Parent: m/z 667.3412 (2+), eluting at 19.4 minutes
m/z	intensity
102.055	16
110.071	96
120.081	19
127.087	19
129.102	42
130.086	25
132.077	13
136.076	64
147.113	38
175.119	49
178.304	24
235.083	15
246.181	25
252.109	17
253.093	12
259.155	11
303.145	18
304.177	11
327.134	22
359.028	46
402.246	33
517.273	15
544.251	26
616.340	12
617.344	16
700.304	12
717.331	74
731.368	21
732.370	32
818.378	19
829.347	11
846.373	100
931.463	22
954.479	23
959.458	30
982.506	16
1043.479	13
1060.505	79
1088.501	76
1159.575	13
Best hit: RFPSNDELEVK
How sure: very high, 99%
Mods: none; Theoretical neutral mass: 1332.6674 Da; Error: +0.4 ppm; Explained intensity: 53%; Bond coverage: 7 of 10; Precursor neutral mass: 1332.668 Da; Specificity: one end was not made by the enzyme; Order taken from the database: R1-F2, P3-N5
Assignments: 102.055 is imm(E), 120.081 is imm(F), 129.102 is y1-H2O, 130.086 is y1-NH3, 147.113 is y1, 246.181 is y2, 304.177 is b2, 617.344 is y5, 700.304 is b6-NH3, 717.331 is b6, 732.370 is y6, 818.378 is a7, 829.347 is b7-NH3, 846.373 is b7, 931.463 is a8, 959.458 is b8, 1060.505 is a9, 1088.501 is b9

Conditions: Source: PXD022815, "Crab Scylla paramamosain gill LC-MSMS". The sample is from Scylla paramamosain. The digest was prepared with trypsin. Acquired on Orbitrap Fusion Lumos with HCD.